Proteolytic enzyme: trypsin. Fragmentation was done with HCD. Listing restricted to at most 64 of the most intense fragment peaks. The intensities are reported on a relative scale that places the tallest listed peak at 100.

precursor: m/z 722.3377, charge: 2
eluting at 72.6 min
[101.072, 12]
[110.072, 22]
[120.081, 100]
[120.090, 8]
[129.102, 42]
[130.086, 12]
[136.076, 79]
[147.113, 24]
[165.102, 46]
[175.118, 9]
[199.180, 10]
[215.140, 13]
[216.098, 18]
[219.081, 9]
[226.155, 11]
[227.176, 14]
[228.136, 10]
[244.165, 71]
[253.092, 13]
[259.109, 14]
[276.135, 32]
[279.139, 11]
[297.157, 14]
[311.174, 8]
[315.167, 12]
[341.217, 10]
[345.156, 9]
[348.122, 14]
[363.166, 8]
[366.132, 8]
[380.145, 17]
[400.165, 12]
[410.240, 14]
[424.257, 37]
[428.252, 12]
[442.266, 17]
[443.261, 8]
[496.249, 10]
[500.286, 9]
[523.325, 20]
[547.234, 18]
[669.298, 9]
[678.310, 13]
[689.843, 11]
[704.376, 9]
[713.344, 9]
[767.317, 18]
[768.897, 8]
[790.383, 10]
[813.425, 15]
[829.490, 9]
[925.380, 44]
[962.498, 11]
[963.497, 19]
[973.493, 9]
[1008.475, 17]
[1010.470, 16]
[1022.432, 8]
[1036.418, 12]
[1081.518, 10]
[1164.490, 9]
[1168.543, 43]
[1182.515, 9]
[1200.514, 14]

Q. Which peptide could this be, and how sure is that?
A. FQSAGYFFHDPK
Confidence: 99%

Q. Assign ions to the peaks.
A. 101.072 = imm(Q), 110.072 = imm(H), 120.081 = imm(F), 129.102 = y1-H2O, 130.086 = y1-NH3, 136.076 = imm(Y), 147.113 = y1, 216.098 = int(QS), 226.155 = y2-H2O, 244.165 = y2, 253.092 = int(HD), 259.109 = b2-NH3, 276.135 = b2, 345.156 = b3-H2O, 363.166 = b3, 400.165 = int(FHD), 496.249 = y4, 790.383 = y6, 1010.470 = y8, 1081.518 = y9, 1168.543 = y10, 1182.515 = b10-H2O, 1200.514 = b10